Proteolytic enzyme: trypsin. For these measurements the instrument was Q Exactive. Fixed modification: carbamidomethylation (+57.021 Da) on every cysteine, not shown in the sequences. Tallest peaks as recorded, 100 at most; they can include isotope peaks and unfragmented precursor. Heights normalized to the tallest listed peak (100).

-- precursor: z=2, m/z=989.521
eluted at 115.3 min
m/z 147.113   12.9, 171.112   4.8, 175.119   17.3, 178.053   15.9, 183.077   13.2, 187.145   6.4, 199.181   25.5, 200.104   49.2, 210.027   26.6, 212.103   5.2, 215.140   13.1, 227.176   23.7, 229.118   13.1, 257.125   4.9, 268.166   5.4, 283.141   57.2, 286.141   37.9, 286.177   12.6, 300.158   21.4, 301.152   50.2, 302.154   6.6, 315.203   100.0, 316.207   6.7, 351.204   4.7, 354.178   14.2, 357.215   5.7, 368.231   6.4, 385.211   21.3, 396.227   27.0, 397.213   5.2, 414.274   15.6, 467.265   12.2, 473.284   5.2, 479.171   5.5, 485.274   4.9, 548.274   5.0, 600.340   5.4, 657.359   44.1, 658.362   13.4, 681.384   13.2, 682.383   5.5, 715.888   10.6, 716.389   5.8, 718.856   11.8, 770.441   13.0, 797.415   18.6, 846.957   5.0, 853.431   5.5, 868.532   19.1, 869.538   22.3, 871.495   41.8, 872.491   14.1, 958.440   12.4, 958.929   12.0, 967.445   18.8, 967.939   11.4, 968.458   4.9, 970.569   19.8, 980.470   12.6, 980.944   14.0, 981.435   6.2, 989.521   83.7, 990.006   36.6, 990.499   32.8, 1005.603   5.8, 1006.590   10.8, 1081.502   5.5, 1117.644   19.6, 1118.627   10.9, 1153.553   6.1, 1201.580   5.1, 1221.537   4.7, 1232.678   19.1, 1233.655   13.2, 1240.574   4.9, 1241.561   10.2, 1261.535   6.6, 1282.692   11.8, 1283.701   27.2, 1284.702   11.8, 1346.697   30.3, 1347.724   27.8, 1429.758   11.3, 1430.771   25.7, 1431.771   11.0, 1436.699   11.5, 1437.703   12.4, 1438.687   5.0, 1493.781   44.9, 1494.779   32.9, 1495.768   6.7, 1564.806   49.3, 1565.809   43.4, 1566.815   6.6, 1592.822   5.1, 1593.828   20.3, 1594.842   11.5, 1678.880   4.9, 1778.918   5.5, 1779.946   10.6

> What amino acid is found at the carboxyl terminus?
K = lysine.

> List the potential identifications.
AQTIAFNDFVTLGGEVPAK [99%]

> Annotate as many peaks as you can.
147.113  y1
171.112  int(LG)
183.077  b2-NH3
187.145  int(TI-CO)
200.104  b2
215.140  int(TI)
229.118  int(EV)
268.166  int(VPA)
283.141  b3-H2O
286.141  int(GEV)
286.177  int(TIA)
301.152  b3
302.154  b3 isotope
315.203  y3
316.207  y3 isotope
396.227  b4-H2O
397.213  b4-NH3
414.274  y4
467.265  b5-H2O
485.274  b5
600.340  y6
657.359  y7
658.362  y7 isotope
770.441  y8
871.495  y9
872.491  y9 isotope
970.569  y10
989.521  precursor^2
1117.644  y11
1232.678  y12
1346.697  y13
1493.781  y14
1494.779  y14 isotope
1564.806  y15
1565.809  y15 isotope
1566.815  y15 2nd isotope
1778.918  y17

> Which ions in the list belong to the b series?
b2, b3 and b5.

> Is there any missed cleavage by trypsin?
There are none.

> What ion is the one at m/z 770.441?
m/z 770.441: y8, the last 8 residues (LGGEVPAK), charge 1+.